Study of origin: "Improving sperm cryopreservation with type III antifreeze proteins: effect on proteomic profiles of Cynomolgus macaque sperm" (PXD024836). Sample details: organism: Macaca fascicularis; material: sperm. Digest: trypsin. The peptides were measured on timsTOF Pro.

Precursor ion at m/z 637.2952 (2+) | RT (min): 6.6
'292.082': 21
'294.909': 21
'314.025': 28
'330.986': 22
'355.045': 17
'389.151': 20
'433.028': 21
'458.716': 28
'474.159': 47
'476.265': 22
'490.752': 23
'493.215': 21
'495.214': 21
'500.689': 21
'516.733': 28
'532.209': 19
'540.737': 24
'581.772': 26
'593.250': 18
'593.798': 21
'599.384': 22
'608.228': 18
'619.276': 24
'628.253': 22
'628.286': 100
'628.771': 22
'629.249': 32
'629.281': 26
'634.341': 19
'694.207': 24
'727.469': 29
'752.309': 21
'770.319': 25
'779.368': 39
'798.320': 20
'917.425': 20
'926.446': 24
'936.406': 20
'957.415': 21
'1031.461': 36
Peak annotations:
476.265: y4+
779.368: y7+
458.716: y8++
1031.461: y9+
495.214: b4+
798.320: b7+
770.319: a7+
628.286: prec-H2O++
628.771: prec-NH3++
Top hit: EIDHTN[Deamidated]SLTDK
Conf.: 45%
Measured neutral mass: 1272.576 Da